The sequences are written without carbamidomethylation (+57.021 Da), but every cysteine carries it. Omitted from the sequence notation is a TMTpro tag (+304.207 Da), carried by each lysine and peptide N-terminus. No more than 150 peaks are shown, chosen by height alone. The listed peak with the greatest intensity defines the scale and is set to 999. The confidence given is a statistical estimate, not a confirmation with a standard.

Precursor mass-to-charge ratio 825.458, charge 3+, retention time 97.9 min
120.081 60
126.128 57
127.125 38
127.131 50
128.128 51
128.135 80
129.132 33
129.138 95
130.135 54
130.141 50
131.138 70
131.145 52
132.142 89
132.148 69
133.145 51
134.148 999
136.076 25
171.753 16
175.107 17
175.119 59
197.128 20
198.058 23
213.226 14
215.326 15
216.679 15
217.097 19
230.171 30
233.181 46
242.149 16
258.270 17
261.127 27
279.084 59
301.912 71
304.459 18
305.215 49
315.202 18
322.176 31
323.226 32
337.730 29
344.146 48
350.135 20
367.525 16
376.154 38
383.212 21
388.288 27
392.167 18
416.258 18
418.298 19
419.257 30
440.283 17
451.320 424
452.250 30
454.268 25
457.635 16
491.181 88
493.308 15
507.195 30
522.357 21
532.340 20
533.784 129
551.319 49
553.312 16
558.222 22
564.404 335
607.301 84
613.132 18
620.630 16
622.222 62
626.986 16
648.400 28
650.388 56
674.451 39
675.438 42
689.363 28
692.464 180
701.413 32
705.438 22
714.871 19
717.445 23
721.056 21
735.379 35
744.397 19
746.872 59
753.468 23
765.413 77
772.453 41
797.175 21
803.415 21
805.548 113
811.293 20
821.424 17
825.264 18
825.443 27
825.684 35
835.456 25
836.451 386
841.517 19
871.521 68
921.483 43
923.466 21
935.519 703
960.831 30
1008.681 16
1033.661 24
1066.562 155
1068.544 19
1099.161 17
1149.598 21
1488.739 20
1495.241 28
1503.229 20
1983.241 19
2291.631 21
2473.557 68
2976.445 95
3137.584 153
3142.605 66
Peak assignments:
134.148	tag reporter
935.519	b6
451.320	y1
836.451	b5
564.404	y2
692.464	y3
1066.562	b7
805.548	y4
129.138	tag reporter
132.142	tag reporter
491.181	internal M(ox)LDD
128.135	tag reporter
765.413	b4
131.138	tag reporter
132.148	tag reporter
871.521	b6-CH4SO
279.084	internal MM(ox)
126.128	tag reporter
650.388	b3
130.135	tag reporter
131.145	tag reporter
128.128	tag reporter
133.145	tag reporter
127.131	tag reporter
130.141	tag reporter
551.319	b2
305.215	cleaved tag
344.146	internal LDD
675.438	y3-NH3
772.453	b5-CH4SO
674.451	y3-H2O
127.125	tag reporter
376.154	internal M(ox)LD
129.132	tag reporter
701.413	b4-CH4SO
452.250	b1
507.195	internal MM(ox)LD
261.127	internal M(ox)L
1033.661	y6
1149.598	b8-CH4SO
392.167	internal MM(ox)L
242.149	internal LQ
First choice: M(ox)VVDAVMM(ox)LDDLLQLK - 99%
Elemental formula: C96[13C]14H190N20[15N]4O32S3; Matched intensity: 68%; Precursor neutral mass: 2473.352 Da; Order taken from the database: M8-D10, D11-L12

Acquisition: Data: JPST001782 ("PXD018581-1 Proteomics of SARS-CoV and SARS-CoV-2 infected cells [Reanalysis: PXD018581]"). Experimental condition: organism: Homo sapiens; strain: H1299; material: cells. Enzyme: trypsin. Instrument of acquisition: Q Exactive HF-X.